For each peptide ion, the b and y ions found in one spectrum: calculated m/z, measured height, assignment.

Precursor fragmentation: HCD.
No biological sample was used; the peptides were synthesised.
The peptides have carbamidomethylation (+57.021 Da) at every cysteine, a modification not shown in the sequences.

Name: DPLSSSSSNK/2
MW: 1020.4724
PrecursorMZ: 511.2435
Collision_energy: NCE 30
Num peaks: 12
147.113 2 y1
213.087 40 b2
261.156 6 y2
326.171 23 b3
348.188 3 y3
413.203 9 b4
435.220 6 y4
453.730 23 y9^2+
522.252 13 y5
609.284 37 y6
696.316 100 y7
809.400 38 y8

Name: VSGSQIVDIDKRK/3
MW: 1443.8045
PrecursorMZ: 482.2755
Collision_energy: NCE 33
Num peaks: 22
147.113 7 y1
187.108 23 b2
216.158 1 y3^2+
244.129 1 b3
303.214 13 y2
330.214 5 y5^2+
387.727 4 y6^2+
431.309 47 y3
437.261 7 y7^2+
459.220 3 b5
493.803 12 y8^2+
546.336 13 y4
557.833 10 y9^2+
572.304 6 b6
601.349 15 y10^2+
629.859 53 y11^2+
659.420 20 y5
673.375 100 y12^2+
774.447 44 y6
873.515 55 y7
986.599 22 y8
1114.658 2 y9

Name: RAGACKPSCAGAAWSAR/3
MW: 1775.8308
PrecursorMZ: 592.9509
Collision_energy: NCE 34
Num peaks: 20
175.119 35 y1
333.188 13 y3
356.204 19 b4
371.195 28 b7^2+
414.711 8 b8^2+
494.726 13 b9^2+
516.235 73 b5
519.267 26 y4
530.245 17 b10^2+
567.261 21 y11^2+
590.305 34 y5
594.274 13 b12^2+
629.793 8 b13^2+
644.330 76 b6
661.342 34 y6
718.363 100 y7
789.400 68 y8
949.431 46 y9
1036.463 51 y10
1133.516 54 y11

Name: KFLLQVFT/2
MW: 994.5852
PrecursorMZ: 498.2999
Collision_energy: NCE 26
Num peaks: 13
120.066 25 y1
267.134 48 y2
276.171 3 b2
315.702 14 b5^2+
365.237 7 b6^2+
366.202 4 y3
389.255 6 b3
494.261 5 y4
502.339 11 b4
607.345 2 y5
630.397 32 b5
729.466 100 b6
876.534 26 b7

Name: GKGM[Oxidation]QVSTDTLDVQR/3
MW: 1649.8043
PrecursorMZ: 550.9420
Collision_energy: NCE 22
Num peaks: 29
175.119 4 y1
186.124 5 b2
259.140 1 y4^2+
303.178 10 y2
309.157 7 b6^2+
315.682 10 y5^2+
352.673 10 b7^2+
366.206 8 y6^2+
402.246 18 y3
403.197 2 b8^2+
423.719 4 y7^2+
460.711 11 b9^2+
474.243 5 y8^2+
511.235 34 b10^2+
517.273 100 y4
517.759 4 y9^2+
567.777 9 b11^2+
617.308 20 b6
625.290 9 b12^2+
630.357 36 y5
674.824 2 b13^2+
704.340 12 b7
731.405 26 y6
805.387 8 b8
846.432 20 y7
920.414 12 b9
947.479 10 y8
1021.462 14 b10
1034.511 9 y9

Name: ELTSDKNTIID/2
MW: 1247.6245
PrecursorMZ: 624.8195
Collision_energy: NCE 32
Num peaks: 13
134.045 34 y1
243.134 32 b2
247.129 100 y2
344.182 9 b3
445.217 14 b8^2+
546.241 15 b5
674.336 7 b6
703.398 7 y6
788.378 10 b7
889.426 80 b8
905.457 11 y8
1002.510 51 b9
1006.505 21 y9

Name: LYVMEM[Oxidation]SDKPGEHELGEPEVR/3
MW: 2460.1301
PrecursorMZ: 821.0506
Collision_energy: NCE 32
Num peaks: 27
175.119 28 y1
274.187 41 y2
277.155 100 b2
376.223 31 b3
403.230 3 y3
500.283 45 y4
533.270 9 y9^2+
626.302 3 y11^2+
629.325 5 y5
674.828 36 y12^2+
686.347 38 y6
738.876 47 y13^2+
767.339 3 b13^2+
783.342 7 b6
796.389 14 y14^2+
799.431 40 y7
839.905 31 y15^2+
913.423 17 y16^2+
928.473 22 y8
977.944 14 y17^2+
1043.464 38 y18^2+
1065.532 14 y9
1092.999 21 y19^2+
1094.482 3 b19^2+
1174.530 3 y20^2+
1251.596 7 y11
1348.649 48 y12

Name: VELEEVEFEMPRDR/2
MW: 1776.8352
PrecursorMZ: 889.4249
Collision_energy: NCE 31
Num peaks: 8
175.119 50 y1
229.118 50 b2
589.785 33 y9^2+
600.288 17 b5
654.306 33 y10^2+
674.340 33 y5
775.369 100 y12^2+
1603.731 33 b13